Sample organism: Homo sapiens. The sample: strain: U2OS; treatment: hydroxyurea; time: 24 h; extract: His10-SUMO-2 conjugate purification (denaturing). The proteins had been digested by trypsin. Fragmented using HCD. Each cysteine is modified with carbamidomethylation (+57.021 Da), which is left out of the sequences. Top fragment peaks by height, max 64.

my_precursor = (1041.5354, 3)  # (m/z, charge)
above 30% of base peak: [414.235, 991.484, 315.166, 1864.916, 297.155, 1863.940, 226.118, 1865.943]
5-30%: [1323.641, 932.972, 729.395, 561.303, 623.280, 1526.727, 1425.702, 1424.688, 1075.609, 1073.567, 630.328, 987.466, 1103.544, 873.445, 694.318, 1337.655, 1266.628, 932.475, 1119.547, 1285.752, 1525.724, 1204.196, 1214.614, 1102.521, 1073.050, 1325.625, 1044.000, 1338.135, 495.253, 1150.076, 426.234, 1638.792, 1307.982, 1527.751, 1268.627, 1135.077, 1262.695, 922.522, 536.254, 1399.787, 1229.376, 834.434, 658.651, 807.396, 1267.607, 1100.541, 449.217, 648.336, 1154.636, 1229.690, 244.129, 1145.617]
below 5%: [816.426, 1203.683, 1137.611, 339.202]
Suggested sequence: (carb)-ISAVFSVSGSPLAPQLTTGFQPSLASSGMNK, probability 0.99
Modifications: carbamylation on the N-terminus
Chemical formula: C137H220N36O45S
Monoisotopic mass: 3121.5754 Da
Explained intensity: 69%
Protein: Zinc finger MYM-type protein 4 (ZMYM4, Q5VZL5)
Position in protein: 297-327
Taxon: Homo sapiens
Assignments: 226.118 (b_2-H2O+) | 244.129 (b_2+) | 297.155 (b_3-H2O+) | 315.166 (b_3+) | 339.202 (PQL internal) | 414.235 (b_4+) | 426.234 (QPSL internal) | 449.217 (y_4+) | 536.254 (y_5+) | 561.303 (b_5+) | 623.280 (y_6+) | 630.328 (b_6-H2O+) | 648.336 (b_6+) | 694.318 (y_7+) | 729.395 (b_7-H2O+) | 807.396 (y_8+) | 816.426 (b_8-H2O+) | 834.434 (b_8+) | 873.445 (b_9-H2O+) | 932.475 (y_18++) | 932.972 (y_18++ isotope) | 991.484 (y_10+) | 1073.050 (y_21++) | 1102.521 (y_11-NH3+) | 1119.547 (y_11+) | 1266.628 (y_12+) | 1323.641 (y_13+) | 1424.688 (y_14+) | 1425.702 (y_14+ isotope) | 1525.724 (y_15+) | 1526.727 (y_15+ isotope) | 1638.792 (y_16+) | 1863.940 (y_18+)